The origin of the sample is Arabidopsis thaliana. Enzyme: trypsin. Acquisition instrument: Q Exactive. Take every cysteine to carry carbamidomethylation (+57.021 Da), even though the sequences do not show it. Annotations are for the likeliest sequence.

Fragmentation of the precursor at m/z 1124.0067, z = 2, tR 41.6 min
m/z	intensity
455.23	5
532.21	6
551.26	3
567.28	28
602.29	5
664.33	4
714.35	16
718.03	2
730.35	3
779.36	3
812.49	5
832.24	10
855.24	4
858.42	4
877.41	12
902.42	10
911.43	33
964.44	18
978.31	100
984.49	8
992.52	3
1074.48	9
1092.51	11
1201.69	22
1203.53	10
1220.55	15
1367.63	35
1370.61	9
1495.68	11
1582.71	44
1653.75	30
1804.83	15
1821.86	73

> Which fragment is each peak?
y5 at 567.28; y6 at 714.35; y7 at 877.41; y8 at 964.44; y9 at 1092.51; y10 at 1220.55; y11 at 1367.63; y12 at 1495.68; y13 at 1582.71; y14 at 1653.75; y16 at 1821.86; y16(2+) at 911.43; b12 at 1370.61; y9-18 at 1074.48; y10-17 at 1203.53; y16-17 at 1804.83; y16-18(2+) at 902.42; internal PAASQ at 455.23

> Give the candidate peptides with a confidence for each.
DYFPAASQFQQSYFN(+0.98)GFTK, probable, 90%

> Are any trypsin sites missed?
None were missed.

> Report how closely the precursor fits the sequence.
Expected m/z 1124.0051; deviation +1.4 ppm.

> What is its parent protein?
Vicilin-like seed storage protein At3g22640 (PAP85, Q9LUJ7), residues 190 to 208 (other genes whose proteins hold it: 2).